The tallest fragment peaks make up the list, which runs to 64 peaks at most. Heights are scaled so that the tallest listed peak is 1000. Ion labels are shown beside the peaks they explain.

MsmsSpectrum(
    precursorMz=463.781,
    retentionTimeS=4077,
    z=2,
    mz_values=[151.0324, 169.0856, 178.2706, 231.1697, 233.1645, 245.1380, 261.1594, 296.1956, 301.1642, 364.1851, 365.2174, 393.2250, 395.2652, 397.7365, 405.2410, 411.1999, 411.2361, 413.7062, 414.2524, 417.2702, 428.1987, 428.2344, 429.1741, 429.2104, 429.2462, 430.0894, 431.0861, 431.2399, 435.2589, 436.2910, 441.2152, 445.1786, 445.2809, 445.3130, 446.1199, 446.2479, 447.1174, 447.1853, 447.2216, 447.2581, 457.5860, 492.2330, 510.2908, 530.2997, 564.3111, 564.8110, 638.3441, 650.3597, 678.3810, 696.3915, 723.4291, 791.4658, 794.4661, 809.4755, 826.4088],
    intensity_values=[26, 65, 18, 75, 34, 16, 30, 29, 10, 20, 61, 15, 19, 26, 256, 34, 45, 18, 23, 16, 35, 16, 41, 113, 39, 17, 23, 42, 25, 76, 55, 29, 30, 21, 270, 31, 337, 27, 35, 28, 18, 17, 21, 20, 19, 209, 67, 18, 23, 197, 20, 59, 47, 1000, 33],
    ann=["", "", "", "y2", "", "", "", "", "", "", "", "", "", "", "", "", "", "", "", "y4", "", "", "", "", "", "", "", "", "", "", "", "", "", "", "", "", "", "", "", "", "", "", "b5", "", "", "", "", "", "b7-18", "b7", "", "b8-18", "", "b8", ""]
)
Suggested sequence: VPLEASVLV
Match probability: 0.90
PTMs: none; Intensity explained: 36%; Cleavages seen: 3 of 8; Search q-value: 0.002; Protein: Basement membrane-specific heparan sulfate proteoglycan core protein (HSPG2, P98160); Position in protein: 2414-2422; Species: Homo sapiens; Stretches of unproven order: V1-A5, S6-V7

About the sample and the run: The sample analysed here came from Homo sapiens. The sample: extract: HLA ligand immunoaffinity purification; method: Orbitrap Fusion Lumos DDA. Prep note: protease digestion skipped. Note that fragmentation was by CID.